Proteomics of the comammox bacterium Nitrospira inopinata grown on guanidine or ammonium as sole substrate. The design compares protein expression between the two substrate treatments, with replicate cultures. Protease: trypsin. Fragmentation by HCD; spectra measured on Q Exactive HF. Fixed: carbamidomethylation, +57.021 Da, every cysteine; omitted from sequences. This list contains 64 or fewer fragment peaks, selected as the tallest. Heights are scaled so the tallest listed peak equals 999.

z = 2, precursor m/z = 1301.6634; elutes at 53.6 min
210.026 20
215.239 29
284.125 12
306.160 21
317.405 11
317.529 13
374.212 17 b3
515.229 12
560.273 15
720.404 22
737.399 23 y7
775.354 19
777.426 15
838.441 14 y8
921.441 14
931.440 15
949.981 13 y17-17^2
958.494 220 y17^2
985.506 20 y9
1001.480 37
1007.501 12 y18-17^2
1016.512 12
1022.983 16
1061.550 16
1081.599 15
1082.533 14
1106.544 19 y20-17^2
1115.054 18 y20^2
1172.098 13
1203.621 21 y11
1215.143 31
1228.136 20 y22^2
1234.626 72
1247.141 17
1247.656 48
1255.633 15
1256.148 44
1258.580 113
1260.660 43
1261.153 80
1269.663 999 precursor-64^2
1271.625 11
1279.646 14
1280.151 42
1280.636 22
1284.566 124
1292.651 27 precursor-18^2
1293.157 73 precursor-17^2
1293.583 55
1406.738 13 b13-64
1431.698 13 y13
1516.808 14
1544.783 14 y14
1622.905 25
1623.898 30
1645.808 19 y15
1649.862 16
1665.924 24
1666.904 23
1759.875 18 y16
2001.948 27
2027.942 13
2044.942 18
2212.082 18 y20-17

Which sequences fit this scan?
M[Oxidation]LLPTDRNTLNNAFFTASYAGLR, 99%

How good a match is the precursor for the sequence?
Computed m/z 1301.6578, giving +4.3 ppm error.

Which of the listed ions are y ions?
y7, y8, y9, y11, y13, y14, y15, y16, y17, y20 and y22.